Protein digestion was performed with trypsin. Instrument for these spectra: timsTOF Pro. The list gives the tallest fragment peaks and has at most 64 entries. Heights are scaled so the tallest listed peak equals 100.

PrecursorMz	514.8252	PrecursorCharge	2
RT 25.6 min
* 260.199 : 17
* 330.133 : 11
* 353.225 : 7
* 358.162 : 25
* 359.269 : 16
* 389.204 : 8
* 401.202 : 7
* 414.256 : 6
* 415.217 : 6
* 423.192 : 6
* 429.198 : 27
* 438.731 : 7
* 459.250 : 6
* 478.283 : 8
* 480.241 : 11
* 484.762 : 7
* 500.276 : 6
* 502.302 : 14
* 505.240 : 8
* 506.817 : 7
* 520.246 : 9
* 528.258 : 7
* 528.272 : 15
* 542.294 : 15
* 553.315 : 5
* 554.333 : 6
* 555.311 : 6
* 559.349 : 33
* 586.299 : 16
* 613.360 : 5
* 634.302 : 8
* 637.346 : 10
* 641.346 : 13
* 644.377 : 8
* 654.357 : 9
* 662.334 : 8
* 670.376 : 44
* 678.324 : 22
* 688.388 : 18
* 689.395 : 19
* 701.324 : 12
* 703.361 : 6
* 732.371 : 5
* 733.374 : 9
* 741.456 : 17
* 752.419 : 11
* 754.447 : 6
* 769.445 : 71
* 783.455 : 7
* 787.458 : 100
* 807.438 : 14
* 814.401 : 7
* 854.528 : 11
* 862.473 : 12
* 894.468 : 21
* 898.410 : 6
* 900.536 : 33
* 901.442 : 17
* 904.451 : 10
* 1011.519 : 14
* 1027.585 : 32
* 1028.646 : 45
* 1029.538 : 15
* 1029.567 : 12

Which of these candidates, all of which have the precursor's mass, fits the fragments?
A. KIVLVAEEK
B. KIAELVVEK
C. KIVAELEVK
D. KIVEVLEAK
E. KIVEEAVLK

(E)
Matched fragment ions of the b and y series: 3 for A, 2 for B, 4 for C, 4 for D and 8 for E.

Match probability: 99%
Matched peaks:
mz,ion
260.199,y2
359.269,y3
559.349,y5
688.388,y6
787.458,y7
900.536,y8
670.376,b6
769.445,b7
752.419,b7-NH3
741.456,a7
358.162,VEE internal
429.198,VEEA internal